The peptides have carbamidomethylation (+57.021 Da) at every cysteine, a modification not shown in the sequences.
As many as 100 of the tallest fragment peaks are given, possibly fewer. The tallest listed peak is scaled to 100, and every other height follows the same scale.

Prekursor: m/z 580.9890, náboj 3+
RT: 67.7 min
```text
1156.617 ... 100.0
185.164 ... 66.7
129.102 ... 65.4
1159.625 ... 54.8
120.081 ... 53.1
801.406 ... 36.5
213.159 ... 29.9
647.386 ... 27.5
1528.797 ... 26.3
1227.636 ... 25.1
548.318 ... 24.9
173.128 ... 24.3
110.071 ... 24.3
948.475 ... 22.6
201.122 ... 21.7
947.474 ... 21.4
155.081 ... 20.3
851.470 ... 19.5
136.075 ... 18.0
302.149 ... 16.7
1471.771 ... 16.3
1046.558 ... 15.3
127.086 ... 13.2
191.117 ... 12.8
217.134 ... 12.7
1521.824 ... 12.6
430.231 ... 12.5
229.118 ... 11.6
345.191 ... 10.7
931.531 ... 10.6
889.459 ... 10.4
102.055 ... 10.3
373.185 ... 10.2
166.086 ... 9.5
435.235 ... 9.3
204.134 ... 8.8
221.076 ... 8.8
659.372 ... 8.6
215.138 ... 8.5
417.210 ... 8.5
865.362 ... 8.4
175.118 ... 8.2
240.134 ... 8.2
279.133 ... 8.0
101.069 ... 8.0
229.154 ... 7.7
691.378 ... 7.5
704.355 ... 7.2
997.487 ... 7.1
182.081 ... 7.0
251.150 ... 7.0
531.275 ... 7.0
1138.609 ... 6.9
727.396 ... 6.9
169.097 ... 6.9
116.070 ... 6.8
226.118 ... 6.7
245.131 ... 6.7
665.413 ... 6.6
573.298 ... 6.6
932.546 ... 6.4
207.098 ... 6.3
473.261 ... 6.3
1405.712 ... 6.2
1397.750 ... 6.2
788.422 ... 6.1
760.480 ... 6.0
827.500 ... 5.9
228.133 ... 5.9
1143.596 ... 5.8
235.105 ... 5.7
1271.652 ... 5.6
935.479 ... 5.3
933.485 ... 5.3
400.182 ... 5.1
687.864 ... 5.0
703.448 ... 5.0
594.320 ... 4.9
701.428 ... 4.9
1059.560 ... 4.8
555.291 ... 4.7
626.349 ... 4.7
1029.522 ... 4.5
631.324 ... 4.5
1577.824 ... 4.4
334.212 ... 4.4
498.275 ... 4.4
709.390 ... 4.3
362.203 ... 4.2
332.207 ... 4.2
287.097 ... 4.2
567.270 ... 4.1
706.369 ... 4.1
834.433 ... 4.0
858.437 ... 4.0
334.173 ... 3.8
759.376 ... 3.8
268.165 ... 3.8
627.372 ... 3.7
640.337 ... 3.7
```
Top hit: LVGPFAPGITEKTPEGK
Confidence: 99%
Calculated monoisotopic mass: 1739.9458 Da
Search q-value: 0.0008
Source protein: Perilipin-3 (Plin3, Q9DBG5)
Location: 421-437
Peak labels: {"immonium E": 102.055, "immonium F": 120.081, "y1-H2O": 129.102, "a2": 185.164, "y2": 204.134, "b2": 213.159, "APG internal": 226.118, "PGI internal": 268.165, "GPF internal": 302.149, "GPFA internal": 373.185, "y4": 430.231, "y5": 531.275, "PGITEK internal": 626.349, "y6": 659.372, "y13++": 687.864, "y8": 889.459, "y10": 1059.560, "y11-H2O": 1138.609, "y11": 1156.617, "y14": 1471.771, "y15": 1528.797, "b16-NH3": 1577.824}

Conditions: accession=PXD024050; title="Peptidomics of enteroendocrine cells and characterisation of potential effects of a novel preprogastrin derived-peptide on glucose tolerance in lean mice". Organism: Mus musculus. The peptides were measured without protease digestion. For these measurements the instrument was Q Exactive.